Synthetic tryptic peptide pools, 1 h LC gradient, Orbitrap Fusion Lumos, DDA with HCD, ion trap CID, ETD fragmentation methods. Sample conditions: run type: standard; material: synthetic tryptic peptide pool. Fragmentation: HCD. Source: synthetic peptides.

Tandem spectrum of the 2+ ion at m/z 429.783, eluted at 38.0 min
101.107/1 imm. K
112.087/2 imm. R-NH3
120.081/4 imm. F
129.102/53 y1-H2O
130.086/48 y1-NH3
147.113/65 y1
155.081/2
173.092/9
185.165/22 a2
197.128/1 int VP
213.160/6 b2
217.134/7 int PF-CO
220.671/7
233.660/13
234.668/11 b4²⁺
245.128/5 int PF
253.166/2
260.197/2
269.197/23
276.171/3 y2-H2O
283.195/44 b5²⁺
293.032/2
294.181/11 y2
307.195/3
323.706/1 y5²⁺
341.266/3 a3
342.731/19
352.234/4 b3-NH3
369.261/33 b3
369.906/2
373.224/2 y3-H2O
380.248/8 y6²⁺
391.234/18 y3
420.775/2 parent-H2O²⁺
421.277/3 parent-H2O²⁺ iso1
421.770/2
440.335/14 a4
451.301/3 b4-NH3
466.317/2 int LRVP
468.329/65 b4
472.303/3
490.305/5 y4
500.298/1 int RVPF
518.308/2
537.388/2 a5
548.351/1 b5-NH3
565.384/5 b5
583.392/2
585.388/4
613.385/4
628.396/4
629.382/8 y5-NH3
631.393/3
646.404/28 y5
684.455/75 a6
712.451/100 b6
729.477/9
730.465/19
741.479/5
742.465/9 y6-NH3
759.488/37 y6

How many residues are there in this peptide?
A total of 7 residues.

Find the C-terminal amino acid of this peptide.
Lysine, written K.

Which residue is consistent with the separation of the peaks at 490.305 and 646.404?
For a gap of 156.099, the match is arginine (R), with residue mass 156.101.

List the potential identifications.
VLRVPFK (0.99)

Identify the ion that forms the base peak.
It is b6 at m/z 712.451: the first 6 residues (VLRVPF), charge 1+.